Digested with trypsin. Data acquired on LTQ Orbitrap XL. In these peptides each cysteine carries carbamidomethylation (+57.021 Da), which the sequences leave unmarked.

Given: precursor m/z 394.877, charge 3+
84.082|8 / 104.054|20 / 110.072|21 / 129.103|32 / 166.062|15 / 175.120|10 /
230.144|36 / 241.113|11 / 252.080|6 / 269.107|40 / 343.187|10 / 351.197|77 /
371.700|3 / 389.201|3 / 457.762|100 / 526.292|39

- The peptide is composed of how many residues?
  Residue count: 9.

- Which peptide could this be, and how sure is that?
  * MHKTPEQRR (0.99)

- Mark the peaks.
  imm(K-NH3) at 84.082; imm(M) at 104.054; imm(H) at 110.072; y1 at 175.120; y3²⁺ at 230.144; a2 at 241.113; b2 at 269.107; y5²⁺ at 343.187; y8³⁺ at 351.197; precursor-NH3³⁺ at 389.201; y7²⁺ at 457.762; y8²⁺ at 526.292